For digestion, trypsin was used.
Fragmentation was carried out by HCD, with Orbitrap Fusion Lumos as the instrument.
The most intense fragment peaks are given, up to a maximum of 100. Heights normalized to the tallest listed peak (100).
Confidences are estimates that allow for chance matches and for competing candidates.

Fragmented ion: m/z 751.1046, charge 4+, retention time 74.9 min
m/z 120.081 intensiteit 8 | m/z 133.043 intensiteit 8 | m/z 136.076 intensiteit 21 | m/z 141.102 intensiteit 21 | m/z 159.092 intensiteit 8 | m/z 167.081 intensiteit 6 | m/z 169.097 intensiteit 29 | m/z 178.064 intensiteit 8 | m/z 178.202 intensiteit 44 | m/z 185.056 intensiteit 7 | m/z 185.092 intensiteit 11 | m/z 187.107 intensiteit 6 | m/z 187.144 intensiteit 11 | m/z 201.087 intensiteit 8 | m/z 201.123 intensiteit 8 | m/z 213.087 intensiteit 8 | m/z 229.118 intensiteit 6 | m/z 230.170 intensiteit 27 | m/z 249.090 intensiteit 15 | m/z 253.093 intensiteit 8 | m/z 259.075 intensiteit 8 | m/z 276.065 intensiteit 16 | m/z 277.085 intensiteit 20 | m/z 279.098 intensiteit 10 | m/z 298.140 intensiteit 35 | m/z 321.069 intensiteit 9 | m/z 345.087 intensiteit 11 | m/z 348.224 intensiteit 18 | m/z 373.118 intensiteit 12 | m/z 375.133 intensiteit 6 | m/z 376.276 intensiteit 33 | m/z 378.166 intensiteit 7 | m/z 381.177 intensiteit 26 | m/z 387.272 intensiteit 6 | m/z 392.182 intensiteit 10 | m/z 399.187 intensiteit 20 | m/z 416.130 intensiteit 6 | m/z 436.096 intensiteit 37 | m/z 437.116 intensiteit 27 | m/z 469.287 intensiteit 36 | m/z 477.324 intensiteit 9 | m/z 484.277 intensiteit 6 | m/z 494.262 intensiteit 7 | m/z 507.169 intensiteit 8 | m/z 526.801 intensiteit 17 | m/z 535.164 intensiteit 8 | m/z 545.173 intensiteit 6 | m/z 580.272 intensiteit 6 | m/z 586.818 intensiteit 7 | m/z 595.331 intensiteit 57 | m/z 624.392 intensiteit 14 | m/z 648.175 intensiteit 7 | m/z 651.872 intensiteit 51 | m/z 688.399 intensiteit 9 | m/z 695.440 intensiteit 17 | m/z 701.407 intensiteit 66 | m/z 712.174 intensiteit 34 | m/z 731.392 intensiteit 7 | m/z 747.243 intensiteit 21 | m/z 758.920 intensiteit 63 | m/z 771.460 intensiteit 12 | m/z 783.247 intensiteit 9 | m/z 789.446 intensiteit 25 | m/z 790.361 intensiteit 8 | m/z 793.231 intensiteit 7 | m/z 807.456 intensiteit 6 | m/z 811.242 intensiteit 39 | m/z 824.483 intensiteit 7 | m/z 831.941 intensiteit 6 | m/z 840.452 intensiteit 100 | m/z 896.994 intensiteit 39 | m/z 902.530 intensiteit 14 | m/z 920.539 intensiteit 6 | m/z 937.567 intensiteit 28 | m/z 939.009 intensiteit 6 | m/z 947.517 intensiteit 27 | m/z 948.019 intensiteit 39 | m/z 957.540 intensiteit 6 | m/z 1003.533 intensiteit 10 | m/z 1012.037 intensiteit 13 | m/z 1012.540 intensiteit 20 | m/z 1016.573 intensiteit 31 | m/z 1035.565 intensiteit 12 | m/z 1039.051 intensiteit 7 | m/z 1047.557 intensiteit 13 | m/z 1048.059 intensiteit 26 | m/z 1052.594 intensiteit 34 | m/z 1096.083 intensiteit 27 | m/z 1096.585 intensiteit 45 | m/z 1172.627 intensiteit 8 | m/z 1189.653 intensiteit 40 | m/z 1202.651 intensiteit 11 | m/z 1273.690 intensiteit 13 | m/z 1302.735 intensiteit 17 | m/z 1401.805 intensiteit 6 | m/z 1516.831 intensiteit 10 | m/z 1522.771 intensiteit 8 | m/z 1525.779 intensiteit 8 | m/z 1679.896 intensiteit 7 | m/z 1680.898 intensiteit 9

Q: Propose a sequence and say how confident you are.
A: M[+15.9949]EC[+57.0215]C[+57.0215]DVPAETLYDVLHDIEYRK[+229.1629]
P(correct): 0.99

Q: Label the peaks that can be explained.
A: y1 (376.276), y3 (695.440), y3 2+ (348.224), y4 (824.483), y5 (937.567), y5 2+ (469.287), y6 (1052.594), y6 2+ (526.801), y7 (1189.653), y7 2+ (595.331), y8 (1302.735), y8 2+ (651.872), y9 (1401.805), y9 2+ (701.407), y10 (1516.831), y10 2+ (758.920), y11 (1679.896), y11 2+ (840.452), y12 2+ (896.994), y13 2+ (947.517), y14 2+ (1012.037), y15 2+ (1047.557), y16 2+ (1096.083), b2 (277.085), b3 (437.116), b5 (712.174), b6 (811.242), y4-NH3 (807.456), y5-NH3 (920.539), y6-NH3 (1035.565), y7-NH3 (1172.627), y7-NH3 2+ (586.818), y11-NH3 2+ (831.941), y13-NH3 2+ (939.009), y14-NH3 2+ (1003.533), y15-NH3 2+ (1039.051), b2-CH4SO (213.087), b2-H2O (259.075), b3-CH4SO (373.118), b5-CH4SO (648.175), b6-CH4SO (747.243), b6-H2O (793.231), a2 (249.090), a6 (783.247), PA-CO internal (141.102), PA internal (169.097), AE internal (201.087), DI-CO internal (201.123), DI internal (229.118), HD internal (253.093), C[+57.0215]D internal (276.065), YD internal (279.098), PAE internal (298.140), C[+57.0215]C[+57.0215] internal (321.069), C[+57.0215]DV internal (375.133), YDV internal (378.166), LYD internal (392.182), PAET internal (399.187), C[+57.0215]C[+57.0215]D internal (436.096), C[+57.0215]C[+57.0215]DV internal (535.164), imm. C(cam) (133.043), imm. Y (136.076), whole tag (230.170), y13 2+ isotope (948.019), y14 2+ isotope (1012.540), y15 2+ isotope (1048.059), y16 2+ isotope (1096.585), y11 isotope (1680.898)

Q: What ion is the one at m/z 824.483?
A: The peak at m/z 824.483 is the ion y4, which here means the last 4 residues (EYRK), charge 1+.